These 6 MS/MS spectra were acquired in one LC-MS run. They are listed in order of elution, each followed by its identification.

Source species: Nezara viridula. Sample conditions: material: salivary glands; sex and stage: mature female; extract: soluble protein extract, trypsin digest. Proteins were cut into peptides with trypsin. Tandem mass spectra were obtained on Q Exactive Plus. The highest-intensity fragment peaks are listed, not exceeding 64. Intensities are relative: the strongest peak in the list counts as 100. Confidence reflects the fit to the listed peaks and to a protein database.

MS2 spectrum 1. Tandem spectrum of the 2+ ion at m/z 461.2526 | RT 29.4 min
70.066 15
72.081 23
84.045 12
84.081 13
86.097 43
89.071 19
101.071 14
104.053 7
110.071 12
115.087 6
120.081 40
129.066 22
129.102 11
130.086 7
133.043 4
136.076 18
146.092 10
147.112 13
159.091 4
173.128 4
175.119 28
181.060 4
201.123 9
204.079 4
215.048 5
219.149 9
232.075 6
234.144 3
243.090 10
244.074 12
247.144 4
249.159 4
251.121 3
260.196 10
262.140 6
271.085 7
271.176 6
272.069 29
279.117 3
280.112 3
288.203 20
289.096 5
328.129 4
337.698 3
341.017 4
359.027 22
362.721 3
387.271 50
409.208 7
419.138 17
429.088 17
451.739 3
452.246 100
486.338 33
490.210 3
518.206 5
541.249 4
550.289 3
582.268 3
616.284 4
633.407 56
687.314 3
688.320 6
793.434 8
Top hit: QC[+57.0215]FVVLR (confidence 99%)
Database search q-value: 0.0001
Measured neutral mass: 920.491 Da
Annotation: 72.081 = immonium V, 84.045 = immonium Q-NH3, 86.097 = immonium L/I, 101.071 = a1, 120.081 = immonium F, 133.043 = immonium C(cam), 175.119 = y1, 219.149 = internal FV-CO, 247.144 = internal FV, 271.085 = b2-H2O, 271.176 = y2-NH3, 272.069 = b2-NH3, 288.203 = y2, 289.096 = b2, 387.271 = y3, 419.138 = b3-NH3, 452.246 = prec-H2O^2, 486.338 = y4, 518.206 = b4-NH3, 616.284 = b5-H2O, 633.407 = y5, 793.434 = y6

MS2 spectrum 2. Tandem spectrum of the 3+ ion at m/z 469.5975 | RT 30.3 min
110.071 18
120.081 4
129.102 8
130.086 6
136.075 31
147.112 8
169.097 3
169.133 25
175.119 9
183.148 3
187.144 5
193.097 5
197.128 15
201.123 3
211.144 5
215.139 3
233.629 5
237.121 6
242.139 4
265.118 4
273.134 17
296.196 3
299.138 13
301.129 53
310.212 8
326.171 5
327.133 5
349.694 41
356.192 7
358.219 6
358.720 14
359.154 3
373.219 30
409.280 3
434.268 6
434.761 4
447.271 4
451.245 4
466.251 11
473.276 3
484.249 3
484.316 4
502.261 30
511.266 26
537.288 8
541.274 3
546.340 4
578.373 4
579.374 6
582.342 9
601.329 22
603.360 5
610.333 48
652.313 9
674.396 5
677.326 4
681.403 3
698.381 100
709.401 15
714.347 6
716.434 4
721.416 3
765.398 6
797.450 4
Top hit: HYPIVVPVEPTR (confidence 99%)
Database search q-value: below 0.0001
Measured neutral mass: 1405.771 Da
Annotation: 110.071 = immonium H, 136.075 = immonium Y, 169.133 = internal VP-CO, 175.119 = y1, 183.148 = internal PI-CO, 197.128 = internal VP, 211.144 = internal PI, 273.134 = a2, 296.196 = internal VVP, 301.129 = b2, 310.212 = internal PIV, 326.171 = internal PVE, 349.694 = y6^2, 356.192 = y3-NH3, 373.219 = y3, 409.280 = internal PIVV, 473.276 = internal YPIV, 484.249 = y4-H2O, 502.261 = y4, 511.266 = b4, 582.342 = a5, 601.329 = y5, 610.333 = b5, 681.403 = a6, 698.381 = y6, 709.401 = b6, 797.450 = y7
Apparently also in the isolation window: YYVTIIDAPGHR (3+), giving 327.133 = b2, 466.251 = y4, 537.288 = y5, 652.313 = y6, 765.398 = y7

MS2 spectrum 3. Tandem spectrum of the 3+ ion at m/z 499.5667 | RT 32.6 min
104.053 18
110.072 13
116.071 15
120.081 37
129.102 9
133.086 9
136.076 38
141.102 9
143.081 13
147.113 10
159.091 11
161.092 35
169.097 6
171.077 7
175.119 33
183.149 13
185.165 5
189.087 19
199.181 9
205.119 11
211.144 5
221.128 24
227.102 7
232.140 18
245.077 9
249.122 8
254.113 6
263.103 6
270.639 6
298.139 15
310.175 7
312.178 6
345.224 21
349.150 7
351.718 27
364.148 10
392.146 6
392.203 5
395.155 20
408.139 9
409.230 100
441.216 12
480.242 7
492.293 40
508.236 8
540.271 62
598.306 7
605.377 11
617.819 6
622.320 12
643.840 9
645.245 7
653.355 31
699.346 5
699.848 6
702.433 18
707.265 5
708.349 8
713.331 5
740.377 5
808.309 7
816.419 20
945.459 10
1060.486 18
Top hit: TSTFDEYIMPHR (confidence 99%)
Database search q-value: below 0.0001
Measured neutral mass: 1495.678 Da
Annotation: 104.053 = immonium M, 110.072 = immonium H, 120.081 = immonium F, 136.076 = immonium Y, 161.092 = a2, 171.077 = b2-H2O, 175.119 = y1, 189.087 = b2, 205.119 = y3^2, 221.128 = internal TF-CO, 245.077 = internal DE, 249.122 = internal TF, 263.103 = internal FD, 270.639 = y4^2, 312.178 = y2, 364.148 = internal TFD, 392.146 = internal FDE, 392.203 = y3-NH3, 408.139 = internal DEY, 409.230 = y3, 540.271 = y4, 653.355 = y5, 816.419 = y6, 945.459 = y7, 1060.486 = y8

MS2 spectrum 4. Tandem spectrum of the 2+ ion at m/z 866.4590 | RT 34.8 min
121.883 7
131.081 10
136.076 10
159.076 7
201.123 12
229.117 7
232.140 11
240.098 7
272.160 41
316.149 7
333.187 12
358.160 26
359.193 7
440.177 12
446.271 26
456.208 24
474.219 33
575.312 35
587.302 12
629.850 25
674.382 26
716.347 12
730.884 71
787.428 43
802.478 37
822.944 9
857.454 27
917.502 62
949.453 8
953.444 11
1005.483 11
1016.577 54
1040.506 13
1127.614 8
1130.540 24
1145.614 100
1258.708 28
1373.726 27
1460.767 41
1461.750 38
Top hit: SAISDIEVDKVELTGR (confidence 99%)
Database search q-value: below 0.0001
Measured neutral mass: 1730.903 Da
Annotation: 131.081 = a2, 159.076 = b2, 201.123 = internal IS, 229.117 = internal DI, 232.140 = y2, 272.160 = b3, 316.149 = internal ISD, 333.187 = y3, 358.160 = internal DIE, 359.193 = b4, 446.271 = y4, 456.208 = b5-H2O, 474.219 = b5, 575.312 = y5, 587.302 = b6, 629.850 = y11^2, 674.382 = y6, 716.347 = b7, 730.884 = y13^2, 787.428 = y14^2, 802.478 = y7, 822.944 = y15^2, 857.454 = prec-H2O^2, 917.502 = y8, 1016.577 = y9, 1127.614 = y10-H2O, 1145.614 = y10, 1258.708 = y11, 1373.726 = y12, 1460.767 = y13

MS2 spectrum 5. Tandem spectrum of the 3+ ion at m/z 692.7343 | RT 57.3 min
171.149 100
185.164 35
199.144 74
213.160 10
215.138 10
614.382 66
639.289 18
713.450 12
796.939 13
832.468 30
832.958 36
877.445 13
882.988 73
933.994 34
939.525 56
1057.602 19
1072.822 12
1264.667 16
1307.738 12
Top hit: VVITAADVLHSWAVPSLGIK (confidence 90%)
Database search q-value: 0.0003
Measured neutral mass: 2075.181 Da
Annotation: 171.149 = a2, 185.164 = internal VI-CO, 199.144 = b2, 213.160 = internal VI, 215.138 = internal IT, 614.382 = y6, 713.450 = y7, 796.939 = y15^2, 832.468 = y16^2, 882.988 = y17^2, 939.525 = y18^2, 1057.602 = y10, 1307.738 = y12

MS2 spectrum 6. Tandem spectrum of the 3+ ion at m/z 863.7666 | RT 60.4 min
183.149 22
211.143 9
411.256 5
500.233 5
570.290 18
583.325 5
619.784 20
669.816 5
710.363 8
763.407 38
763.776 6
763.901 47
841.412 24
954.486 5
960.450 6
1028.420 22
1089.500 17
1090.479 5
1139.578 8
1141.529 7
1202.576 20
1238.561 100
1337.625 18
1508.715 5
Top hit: QELEPIMLQGIVPLC[+57.0215]SWQYER (confidence 90%)
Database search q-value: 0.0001
Measured neutral mass: 2588.278 Da
Annotation: 183.149 = internal PI-CO, 211.143 = internal PI, 500.233 = b4, 583.325 = internal PIMLQ, 619.784 = y9^2, 710.363 = b6, 841.412 = b7, 954.486 = b8, 1028.420 = y7, 1139.578 = b10, 1238.561 = y9, 1337.625 = y10